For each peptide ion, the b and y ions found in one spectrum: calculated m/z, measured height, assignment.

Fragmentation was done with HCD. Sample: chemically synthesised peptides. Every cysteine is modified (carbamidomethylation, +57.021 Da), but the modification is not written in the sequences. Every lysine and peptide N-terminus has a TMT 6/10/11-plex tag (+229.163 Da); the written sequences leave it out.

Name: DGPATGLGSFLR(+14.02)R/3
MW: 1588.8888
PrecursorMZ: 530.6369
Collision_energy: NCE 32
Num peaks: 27
173.121 2 y2²⁺
175.119 62 y1
229.664 3 y3²⁺
303.198 7 y4²⁺
345.197 26 b1
345.236 4 y2
346.714 8 y5²⁺
375.224 17 y6²⁺
402.219 22 b2
431.767 7 y7²⁺
458.320 5 y3
460.277 11 y8²⁺
510.801 10 y9²⁺
570.308 41 b4
594.846 12 y11²⁺
605.388 4 y4
623.357 100 y12²⁺
671.356 15 b5
692.420 4 y5
708.396 48 b12²⁺
728.378 68 b6
749.442 14 y6
841.462 7 b7
898.483 5 b8
985.515 3 b9
1132.584 2 b10
1245.706 2 y12

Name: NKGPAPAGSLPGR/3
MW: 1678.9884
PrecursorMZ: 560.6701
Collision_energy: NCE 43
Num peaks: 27
175.119 76 y1
232.140 6 y2
329.193 73 y3
344.213 41 b1
351.239 35 b2²⁺
377.714 7 y8²⁺
379.750 100 b3²⁺
428.276 25 b4²⁺
442.277 11 y4
463.795 87 b5²⁺
512.321 6 b6²⁺
529.309 7 y5
547.840 20 b7²⁺
576.351 37 b8²⁺
586.331 24 y6
619.867 34 b9²⁺
657.368 22 y7
668.899 8 y12²⁺
676.409 4 b10²⁺
701.471 5 b2
753.446 6 b12²⁺
754.421 54 y8
758.492 6 b3
825.458 7 y9
922.510 14 y10
926.582 5 b5
979.532 18 y11

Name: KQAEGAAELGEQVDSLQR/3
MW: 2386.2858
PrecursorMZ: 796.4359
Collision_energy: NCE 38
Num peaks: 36
175.119 24 y1
294.218 6 b1²⁺
303.178 6 y2
358.247 12 b2²⁺
393.766 14 b3²⁺
416.262 4 y3
458.287 35 b4²⁺
486.798 37 b5²⁺
503.294 69 y4
522.316 59 b6²⁺
557.835 54 b7²⁺
587.428 6 b1
618.321 16 y5
622.356 100 b8²⁺
678.898 26 b9²⁺
707.409 15 b10²⁺
715.487 3 b2
717.389 11 y6
771.930 16 b11²⁺
835.959 9 b12²⁺
845.448 11 y7
885.494 2 b13²⁺
915.566 3 b4
943.007 6 b14²⁺
972.588 3 b5
974.490 5 y8
986.523 1 b15²⁺
1031.512 26 y9
1043.625 4 b6
1107.094 2 b17²⁺
1114.662 3 b7
1144.596 10 y10
1243.705 4 b8
1273.638 4 y11
1344.675 3 y12
1472.734 2 y14

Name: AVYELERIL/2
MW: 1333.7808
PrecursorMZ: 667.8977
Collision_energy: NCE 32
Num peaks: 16
132.102 2 y1
245.186 6 y2
301.207 25 b1
400.276 25 b2
401.287 27 y3
530.330 4 y4
545.808 100 b7²⁺
563.339 16 b3
602.350 27 b8²⁺
643.414 33 y5
692.382 70 b4
772.456 10 y6
805.466 37 b5
934.508 38 b6
935.520 50 y7
1034.588 33 y8

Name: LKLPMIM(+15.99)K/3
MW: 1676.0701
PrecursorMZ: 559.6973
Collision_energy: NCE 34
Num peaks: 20
262.159 1 y2²⁺
318.701 2 y3²⁺
343.254 10 b1
350.760 28 b2²⁺
376.276 12 y1
407.302 100 b3²⁺
432.748 11 y5²⁺
455.828 6 b4²⁺
521.348 49 b5²⁺
523.311 12 y2
577.890 32 b6²⁺
636.395 13 y3
651.408 6 b7²⁺
667.919 6 y7²⁺
700.512 5 b2
767.436 4 y4
813.596 7 b3
864.488 14 y5
977.573 2 y6
1041.689 1 b5

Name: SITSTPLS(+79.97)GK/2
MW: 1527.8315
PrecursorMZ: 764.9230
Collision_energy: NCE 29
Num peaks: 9
317.202 38 b1
376.276 44 y1
430.286 52 b2
433.297 70 y2
531.334 38 b3
618.366 54 b4
719.414 100 b5
810.432 12 y5
929.551 6 b7